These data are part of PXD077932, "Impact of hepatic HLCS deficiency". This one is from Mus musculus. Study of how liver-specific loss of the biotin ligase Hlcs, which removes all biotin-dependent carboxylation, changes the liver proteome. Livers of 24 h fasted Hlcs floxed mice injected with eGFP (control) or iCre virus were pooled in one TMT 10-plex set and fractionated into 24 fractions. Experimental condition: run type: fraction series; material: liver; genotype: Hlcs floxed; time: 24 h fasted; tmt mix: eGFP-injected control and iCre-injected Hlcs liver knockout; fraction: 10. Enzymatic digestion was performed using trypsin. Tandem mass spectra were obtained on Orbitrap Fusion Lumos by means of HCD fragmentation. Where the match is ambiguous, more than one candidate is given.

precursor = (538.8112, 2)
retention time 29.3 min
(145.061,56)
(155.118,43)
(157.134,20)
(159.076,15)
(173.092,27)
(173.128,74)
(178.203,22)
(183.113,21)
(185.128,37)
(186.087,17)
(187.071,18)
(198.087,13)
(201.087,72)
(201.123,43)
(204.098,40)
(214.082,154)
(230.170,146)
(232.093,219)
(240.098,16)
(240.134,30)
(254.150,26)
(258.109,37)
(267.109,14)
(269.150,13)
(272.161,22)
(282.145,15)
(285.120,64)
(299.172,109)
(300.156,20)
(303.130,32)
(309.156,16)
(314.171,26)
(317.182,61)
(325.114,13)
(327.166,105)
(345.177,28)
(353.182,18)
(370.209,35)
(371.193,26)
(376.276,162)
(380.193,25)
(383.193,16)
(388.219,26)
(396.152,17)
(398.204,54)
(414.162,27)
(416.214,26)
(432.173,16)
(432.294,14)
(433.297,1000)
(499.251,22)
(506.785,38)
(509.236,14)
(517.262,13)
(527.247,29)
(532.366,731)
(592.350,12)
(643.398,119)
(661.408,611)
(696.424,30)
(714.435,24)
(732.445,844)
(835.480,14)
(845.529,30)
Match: SGSIAEVGK(tmt) (confident)
Mods: a TMT 6/10/11-plex tag on K9; Theoretical neutral mass: 1075.6076 Da; Error: +0.2 ppm; Matched intensity: 86%; Bonds covered: 7 of 8; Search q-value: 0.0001; Protein's organism: Mus musculus; Order not fixed by the main ion series: S1-G2
Assignments: b2 at 145.06, int(IA-CO) at 157.13, int(AE-CO) at 173.09, int(SI-CO) at 173.13, int(SI-H2O) at 183.11, int(IA) at 185.13, int(AE) at 201.09, int(SI) at 201.12, a3 at 204.10, b3-H2O at 214.08, whole tag at 230.17, b3 at 232.09, int(SIA-H2O) at 254.15, int(SIA) at 272.16, int(AEV-H2O) at 282.15, int(AEV) at 300.16, int(IAE) at 314.17, a4 at 317.18, b4-H2O at 327.17, b4 at 345.18, y1 at 376.28, a5 at 388.22, b5-H2O at 398.20, b5 at 416.21, y2 at 433.30, b6-H2O at 527.25, y3 at 532.37, y4-H2O at 643.40, y4 at 661.41, y5-H2O at 714.44, y5 at 732.45, y6 at 845.53